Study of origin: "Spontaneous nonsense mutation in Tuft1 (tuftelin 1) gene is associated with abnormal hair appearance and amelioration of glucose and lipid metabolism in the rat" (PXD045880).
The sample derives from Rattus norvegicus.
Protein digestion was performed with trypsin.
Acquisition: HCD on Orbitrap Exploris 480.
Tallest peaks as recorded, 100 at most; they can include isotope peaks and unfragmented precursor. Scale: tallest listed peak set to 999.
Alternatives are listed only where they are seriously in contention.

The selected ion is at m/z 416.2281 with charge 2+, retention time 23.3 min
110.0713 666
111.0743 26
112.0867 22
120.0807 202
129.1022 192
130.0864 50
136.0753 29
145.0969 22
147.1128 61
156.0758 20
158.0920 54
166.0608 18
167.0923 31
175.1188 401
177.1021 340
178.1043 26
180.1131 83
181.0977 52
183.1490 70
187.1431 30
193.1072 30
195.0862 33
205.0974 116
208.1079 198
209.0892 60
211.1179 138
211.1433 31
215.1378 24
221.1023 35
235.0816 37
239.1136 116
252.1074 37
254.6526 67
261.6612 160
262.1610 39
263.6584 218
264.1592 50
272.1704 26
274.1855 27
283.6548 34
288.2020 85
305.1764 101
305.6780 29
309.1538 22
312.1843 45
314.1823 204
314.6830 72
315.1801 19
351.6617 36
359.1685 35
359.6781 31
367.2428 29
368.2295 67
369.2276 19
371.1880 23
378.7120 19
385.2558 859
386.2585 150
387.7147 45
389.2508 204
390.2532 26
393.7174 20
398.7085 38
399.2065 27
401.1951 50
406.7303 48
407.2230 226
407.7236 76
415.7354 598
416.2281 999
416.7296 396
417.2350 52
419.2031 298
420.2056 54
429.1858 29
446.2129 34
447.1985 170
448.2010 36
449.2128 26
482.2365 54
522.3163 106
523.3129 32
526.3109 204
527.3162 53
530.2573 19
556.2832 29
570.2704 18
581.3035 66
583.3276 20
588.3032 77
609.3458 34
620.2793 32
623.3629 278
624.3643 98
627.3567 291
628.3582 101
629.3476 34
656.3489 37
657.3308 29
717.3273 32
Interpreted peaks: 416.2281 is parent++ | 110.0713 is H immonium | 175.1188 is y1+ | 416.7296 is parent++ M+1 | 177.1021 is a2+ | 627.3567 is y5+ | 407.2230 is parent-H2O++ | 263.6584 is y4++ | 526.3109 is y4+ | 314.1823 is y5++ | 389.2508 is y3+ | 120.0807 is F immonium | 211.1179 is internal-TH-CO | 239.1136 is internal-TH | 205.0974 is b2+ | 628.3582 is y5+ M+1 | 305.1764 is y5-H2O++ | 288.2020 is y2+ | 407.7236 is parent-H2O++ M+1 | 314.6830 is y5++ M+1 | 254.6526 is y4-H2O++ | 158.0920 is y1-NH3+ | 527.3162 is y4+ M+1 | 417.2350 is parent++ M+2 | 264.1592 is y4++ M+1 | 387.7147 is y6++ | 221.1023 is internal-TH-H2O | 609.3458 is y5-H2O+ | 187.1431 is internal-TL-CO | 657.3308 is b6+ | 305.6780 is y5-H2O++ M+1 | 111.0743 is H immonium M+1 | 390.2532 is y3+ M+1 | 178.1043 is a2+ M+1 | 215.1378 is internal-TL | 112.0867 is R-NH3 immonium | 378.7120 is y6-H2O++
Candidate: GFTHTLR - very strong, 99%
Elemental formula: C37H58N12O10
Calculated mass: 830.4399 Da
Precursor mass error: +2.1 ppm
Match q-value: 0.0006
Protein match: WD repeat-containing protein 91 (Wdr91, B2RYI0)
Protein's organism: Rattus norvegicus
Stretches of unproven order: none